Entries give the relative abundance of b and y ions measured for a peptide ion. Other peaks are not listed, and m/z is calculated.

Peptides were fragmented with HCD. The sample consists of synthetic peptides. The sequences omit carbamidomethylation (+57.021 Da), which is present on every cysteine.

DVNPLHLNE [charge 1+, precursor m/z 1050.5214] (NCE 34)
- x=148.060 y=30 y1
- x=215.103 y=190 b2
- x=262.103 y=40 y2
- x=329.146 y=690 b3
- x=375.187 y=50 y3
- x=426.198 y=720 b4
- x=512.246 y=1000 y4
- x=539.282 y=310 b5
- x=625.330 y=30 y5
- x=676.341 y=910 b6
- x=722.383 y=550 y6
- x=789.425 y=480 b7
- x=836.426 y=70 y7
- x=903.468 y=130 b8
- x=935.495 y=60 y8

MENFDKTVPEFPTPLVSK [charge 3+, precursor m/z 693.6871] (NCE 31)
- x=147.113 y=80 y1
- x=234.145 y=150 y2
- x=261.090 y=270 b2
- x=272.179 y=30 y5++
- x=333.213 y=100 y3
- x=371.229 y=300 y7++
- x=375.133 y=120 b3
- x=444.763 y=90 y8++
- x=446.297 y=10 y4
- x=522.202 y=30 b4
- x=531.750 y=10 b9++
- x=543.350 y=710 y5
- x=557.811 y=240 y10++
- x=637.229 y=80 b5
- x=644.398 y=150 y6
- x=721.916 y=20 y13++
- x=741.451 y=1000 y7
- x=765.324 y=50 b6
- x=779.430 y=10 y14++
- x=817.382 y=30 b14++
- x=866.371 y=210 b7
- x=888.519 y=320 y8
- x=909.985 y=60 y16++
- x=965.440 y=250 b8
- x=974.507 y=10 y17++
- x=1017.562 y=90 y9
- x=1114.614 y=430 y10
- x=1191.535 y=110 b10
- x=1213.683 y=30 y11
- x=1314.730 y=20 y12
- x=1338.604 y=30 b11

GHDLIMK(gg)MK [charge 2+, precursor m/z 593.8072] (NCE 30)
- x=147.113 y=120 y1
- x=195.088 y=1000 b2
- x=278.153 y=110 y2
- x=310.115 y=560 b3
- x=423.199 y=320 b4
- x=455.234 y=20 b7++
- x=520.291 y=220 y3
- x=536.283 y=200 b5
- x=565.296 y=280 y8++
- x=651.332 y=500 y4
- x=667.323 y=90 b6
- x=764.416 y=380 y5
- x=877.500 y=410 y6
- x=909.461 y=60 b7
- x=992.527 y=910 y7
- x=1040.502 y=50 b8

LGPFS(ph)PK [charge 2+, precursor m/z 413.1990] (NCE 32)
- x=147.113 y=410 y1
- x=171.113 y=270 b2
- x=244.166 y=590 y2
- x=268.166 y=30 b3
- x=328.146 y=1000 y5++
- x=356.657 y=30 y6++
- x=411.164 y=140 y3
- x=558.232 y=210 y4
- x=655.285 y=220 y5
- x=712.307 y=600 y6

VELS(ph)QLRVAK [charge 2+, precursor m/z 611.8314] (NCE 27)
- x=147.113 y=420 y1
- x=218.150 y=280 y2
- x=229.118 y=1000 b2
- x=317.218 y=220 y3
- x=342.202 y=110 b3
- x=441.234 y=90 y7++
- x=453.726 y=100 b7++
- x=473.319 y=280 y4
- x=497.776 y=280 y8++
- x=503.260 y=110 b8++
- x=538.779 y=60 b9++
- x=562.297 y=150 y9++
- x=586.404 y=240 y5
- x=714.462 y=240 y6
- x=881.460 y=290 y7
- x=906.444 y=200 b7
- x=994.544 y=140 y8
- x=1005.513 y=170 b8
- x=1076.550 y=290 b9

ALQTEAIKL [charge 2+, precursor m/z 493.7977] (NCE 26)
- x=132.102 y=70 y1
- x=185.128 y=520 b2
- x=260.197 y=490 y2
- x=313.187 y=150 b3
- x=373.281 y=70 y3
- x=401.737 y=280 y7++
- x=414.235 y=50 b4
- x=428.250 y=20 b8++
- x=444.318 y=130 y4
- x=458.279 y=100 y8++
- x=543.277 y=100 b5
- x=573.361 y=140 y5
- x=614.314 y=140 b6
- x=674.408 y=710 y6
- x=727.398 y=100 b7
- x=802.467 y=1000 y7
- x=915.551 y=30 y8

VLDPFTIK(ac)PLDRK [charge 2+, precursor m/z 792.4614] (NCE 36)
- x=147.113 y=40 y1
- x=213.160 y=170 b2
- x=303.214 y=380 y2
- x=399.745 y=50 y6++
- x=418.241 y=50 y3
- x=425.239 y=20 b4
- x=506.811 y=70 y8++
- x=531.325 y=20 y4
- x=580.345 y=40 y9++
- x=628.378 y=1000 y5
- x=628.872 y=210 y10++
- x=673.356 y=20 b6
- x=686.385 y=10 y11++
- x=798.483 y=640 y6
- x=911.567 y=500 y7
- x=1012.615 y=680 y8
- x=1159.683 y=260 y9
- x=1256.736 y=650 y10
- x=1371.763 y=100 y11